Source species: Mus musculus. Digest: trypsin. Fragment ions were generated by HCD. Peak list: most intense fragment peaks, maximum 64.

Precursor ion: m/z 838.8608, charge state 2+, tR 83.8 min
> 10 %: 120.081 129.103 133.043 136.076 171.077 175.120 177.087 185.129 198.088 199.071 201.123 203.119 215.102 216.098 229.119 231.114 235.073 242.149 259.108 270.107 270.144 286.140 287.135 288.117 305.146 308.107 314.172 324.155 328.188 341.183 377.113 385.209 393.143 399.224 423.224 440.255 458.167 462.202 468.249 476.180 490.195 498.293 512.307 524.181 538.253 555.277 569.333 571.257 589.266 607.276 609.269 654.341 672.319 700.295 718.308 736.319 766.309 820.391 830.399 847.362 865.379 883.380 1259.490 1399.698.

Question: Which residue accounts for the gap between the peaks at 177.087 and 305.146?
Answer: That is a gap of 128.059, so it matches glutamine (Q) (residue mass 128.059).

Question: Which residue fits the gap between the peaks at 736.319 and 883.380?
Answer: Gap 147.061: phenylalanine (F), residue mass 147.068.

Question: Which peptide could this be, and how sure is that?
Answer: M(ox)SGTTLEFC(cam)TDIQSA
How sure: high, 99%

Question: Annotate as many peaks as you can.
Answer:
| m/z | ion |
|---|---|
| 177.087 | y2 +SA |
| 305.146 | y3 +Q |
| 235.073 | b2 +M(ox)S |
| 393.143 | b4 +GT |
| 607.276 | b6 +TL |
| 736.319 | b7 +E |
| 883.380 | b8 +F |
| 1259.490 | b11 +C(cam)TD |
| 287.135 | y3-18 |
| 288.117 | y3-17 |
| 171.077 | b2-64 |
| 476.180 | b5-18 |
| 589.266 | b6-18 |
| 672.319 | b7-64 |
| 718.308 | b7-18 |
| 865.379 | b8-18 |
| 377.113 | internal-C(cam)TD |
| 490.195 | internal-C(cam)TDI |
| 524.181 | internal-FC(cam)TD |
| 120.081 | immonium F |
| 133.043 | immonium C(cam) |

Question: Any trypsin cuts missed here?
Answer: Zero missed sites.

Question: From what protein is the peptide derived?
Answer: Sulfotransferase 1B1 (Sult1b1, Q9QWG7), residues 285 to 299.